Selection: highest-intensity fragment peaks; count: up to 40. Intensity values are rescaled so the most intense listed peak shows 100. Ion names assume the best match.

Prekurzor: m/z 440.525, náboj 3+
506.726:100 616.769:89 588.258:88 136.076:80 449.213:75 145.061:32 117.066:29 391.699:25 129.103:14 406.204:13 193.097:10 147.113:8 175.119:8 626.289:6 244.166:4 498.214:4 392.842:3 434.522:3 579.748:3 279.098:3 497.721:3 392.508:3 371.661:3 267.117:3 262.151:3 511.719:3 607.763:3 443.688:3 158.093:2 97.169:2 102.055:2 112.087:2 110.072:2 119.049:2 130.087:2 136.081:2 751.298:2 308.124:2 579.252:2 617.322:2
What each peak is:
imm(R-NH3) 112.087
a2 117.066
imm(Y) 136.076
b2 145.061
y1-NH3 158.093
y1 175.119
y2 262.151
int(YD) 279.098
b3 308.124
y7^2+ 391.699
y10^3+ 392.508
y10^3+ iso1 392.842
y4 406.204
p-H2O^3+ 434.522
y8^2+ 449.213
y9-H2O^2+ 497.721
y9-NH3^2+ 498.214
y9^2+ 506.726
y10-H2O^2+ 579.252
y10-NH3^2+ 579.748
y10^2+ 588.258
y11-H2O^2+ 607.763
y11^2+ 616.769
y6 626.289
b7 751.298
Possible sequences:
* SGYDDRGYGSSR	0.99
PTMs: none
Molecular formula: C53H78N18O22
Monoisotopic mass: 1318.5538 Da
Bond coverage: 10 of 11
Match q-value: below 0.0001
Stretches of unproven order: G9-S10

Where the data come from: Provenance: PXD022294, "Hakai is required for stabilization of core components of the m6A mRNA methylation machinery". Sample origin: Drosophila melanogaster. The peptides come from proteins digested with trypsin. The peptide ions were fragmented by HCD; the mass spectrometer was Q Exactive Plus.